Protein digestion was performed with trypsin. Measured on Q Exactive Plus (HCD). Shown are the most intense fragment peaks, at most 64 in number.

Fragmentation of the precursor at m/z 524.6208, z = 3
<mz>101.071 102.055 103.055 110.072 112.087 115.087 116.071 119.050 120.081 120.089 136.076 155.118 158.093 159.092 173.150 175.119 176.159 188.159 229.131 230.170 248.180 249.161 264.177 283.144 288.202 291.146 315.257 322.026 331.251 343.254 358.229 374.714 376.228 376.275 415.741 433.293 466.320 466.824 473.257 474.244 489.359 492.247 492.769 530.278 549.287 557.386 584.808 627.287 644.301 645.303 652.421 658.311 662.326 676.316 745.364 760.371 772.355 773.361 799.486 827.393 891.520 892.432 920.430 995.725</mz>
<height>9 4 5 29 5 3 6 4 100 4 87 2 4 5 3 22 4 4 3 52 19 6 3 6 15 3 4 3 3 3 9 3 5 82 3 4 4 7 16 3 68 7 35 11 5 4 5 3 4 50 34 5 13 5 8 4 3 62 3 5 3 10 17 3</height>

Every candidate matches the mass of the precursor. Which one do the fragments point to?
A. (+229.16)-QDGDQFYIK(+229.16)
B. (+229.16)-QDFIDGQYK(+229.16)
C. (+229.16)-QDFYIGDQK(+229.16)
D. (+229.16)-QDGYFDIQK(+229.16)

A, namely (+229.16)-QDGDQFYIK(+229.16). b and y ions matched: 10 for A, 3 for B, 3 for C and 4 for D.

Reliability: 0.99
Fragment assignments: 101.07 = Q immonium, 120.08 = F immonium, 136.08 = Y immonium, 230.17 = tag ion, 358.23 = b1, 376.28 = y1, 473.26 = b2, 489.36 = y2, 530.28 = b3, 627.29 = b4-H2O, 645.30 = b4, 652.42 = y3, 745.36 = a5, 773.36 = b5, 799.49 = y4, 892.43 = a6, 920.43 = b6